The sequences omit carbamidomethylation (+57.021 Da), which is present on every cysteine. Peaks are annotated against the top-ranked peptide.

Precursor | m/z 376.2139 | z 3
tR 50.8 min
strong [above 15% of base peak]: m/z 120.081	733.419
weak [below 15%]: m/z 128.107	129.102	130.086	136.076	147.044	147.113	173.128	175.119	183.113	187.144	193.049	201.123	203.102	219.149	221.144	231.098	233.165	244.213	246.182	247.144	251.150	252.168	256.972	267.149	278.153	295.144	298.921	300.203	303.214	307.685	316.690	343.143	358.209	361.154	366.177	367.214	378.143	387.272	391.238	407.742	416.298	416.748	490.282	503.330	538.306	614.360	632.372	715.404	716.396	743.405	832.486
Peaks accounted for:
* 175.119 = y1 +R
* 303.214 = y2 +K
* 416.298 = y3 +L
* 503.330 = y4 +S
* 252.168 = y4^2
* 632.372 = y5 +E
* 316.690 = y5^2
* 733.419 = y6 +T
* 367.214 = y6^2
* 832.486 = y7 +V
* 416.748 = y7^2
* 490.282 = y8^2 +F
* 295.144 = b2 +FF
* 614.360 = y5-H2O
* 307.685 = y5-H2O^2
* 715.404 = y6-H2O
* 716.396 = y6-NH3
* 358.209 = y6-H2O^2
* 407.742 = y7-H2O^2
* 267.149 = a2
* 173.128 = int VT-CO
* 183.113 = int VT-H2O
* 201.123 = int VT
* 203.102 = int TE-CO
* 219.149 = int FV-CO
* 231.098 = int TE
* 247.144 = int FV
* 120.081 = Imm-F
Top candidate: FFVTESLKR
How sure: 99%
Calculated mass: 1125.6182 Da | Error: +1.4 ppm | Species: Entamoeba histolytica | Precursor neutral mass: 1125.620 Da

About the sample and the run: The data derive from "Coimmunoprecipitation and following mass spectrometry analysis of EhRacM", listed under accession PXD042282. The analysed material came from Entamoeba histolytica HM-1:IMSS. Experimental condition: strain: HM-1:IMSS; material: trophozoites; genotype: empty vector (pEhEx-HA mock); treatment: DSP crosslinking; medium: BIS medium; extract: anti-HA co-immunoprecipitation eluate. Protease for the digest: trypsin. Which instrument? Orbitrap Fusion Lumos.